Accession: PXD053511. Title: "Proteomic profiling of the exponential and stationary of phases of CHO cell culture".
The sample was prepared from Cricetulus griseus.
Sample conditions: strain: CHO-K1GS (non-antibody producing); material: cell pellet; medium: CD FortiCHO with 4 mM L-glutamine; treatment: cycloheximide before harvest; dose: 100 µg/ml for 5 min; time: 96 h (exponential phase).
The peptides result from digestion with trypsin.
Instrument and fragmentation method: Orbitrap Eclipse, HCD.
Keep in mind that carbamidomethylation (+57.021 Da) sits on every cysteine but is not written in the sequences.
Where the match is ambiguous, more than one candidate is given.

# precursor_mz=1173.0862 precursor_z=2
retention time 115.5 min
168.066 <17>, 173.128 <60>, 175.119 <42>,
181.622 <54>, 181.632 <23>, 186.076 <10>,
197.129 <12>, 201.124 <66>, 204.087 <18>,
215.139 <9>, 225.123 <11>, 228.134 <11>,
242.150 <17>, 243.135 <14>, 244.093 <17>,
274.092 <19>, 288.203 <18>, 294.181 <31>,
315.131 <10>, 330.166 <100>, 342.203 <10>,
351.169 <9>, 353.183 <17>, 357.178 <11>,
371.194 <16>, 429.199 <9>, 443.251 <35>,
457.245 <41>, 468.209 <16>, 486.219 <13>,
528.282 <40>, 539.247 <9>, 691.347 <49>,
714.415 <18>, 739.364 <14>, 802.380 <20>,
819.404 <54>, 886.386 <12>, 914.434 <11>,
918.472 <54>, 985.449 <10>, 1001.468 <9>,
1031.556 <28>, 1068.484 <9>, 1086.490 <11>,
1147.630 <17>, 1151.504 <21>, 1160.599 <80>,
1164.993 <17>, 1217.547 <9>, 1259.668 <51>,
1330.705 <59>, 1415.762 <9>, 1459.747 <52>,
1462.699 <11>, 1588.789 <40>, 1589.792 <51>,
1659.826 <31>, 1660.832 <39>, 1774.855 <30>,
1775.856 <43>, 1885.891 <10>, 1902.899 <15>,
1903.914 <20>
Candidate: TVELQDAEEAVELVQYAYFK (confident, 99%)
Modified residues: none; Formula: C107H161N23O36; Mass error: +4.4 ppm; Intensity explained: 77%; Backbone bonds with an ion: 17 of 19; Precursor neutral mass: 2344.158 Da; Residues the ladder does not order: T1-V2, F19-K20
Ions assigned: a2 at 173.128, b2 at 201.124, EL-CO internal at 215.139, EL-H2O internal at 225.123, VQ internal at 228.134, LQ internal at 242.150, EL internal at 243.135, QD internal at 244.093, y2 at 294.181, QDA internal at 315.131, b3 at 330.166, VEL internal at 342.203, ELQ-H2O internal at 353.183, LQD internal at 357.178, ELQ internal at 371.194, EEAV internal at 429.199, b4 at 443.251, y3 at 457.245, ELQD internal at 486.219, y4 at 528.282, y5 at 691.347, b7-H2O at 739.364, y6-NH3 at 802.380, y6 at 819.404, y7 at 918.472, y8 at 1031.556, b10-H2O at 1068.484, b10 at 1086.490, y9 at 1160.599, y10 at 1259.668, y11 at 1330.705, y12 at 1459.747, y13 at 1588.789, y13 isotope at 1589.792, y14 at 1659.826, y14 isotope at 1660.832, y15 at 1774.855, y15 isotope at 1775.856, y16-NH3 at 1885.891, y16 at 1902.899, y16 isotope at 1903.914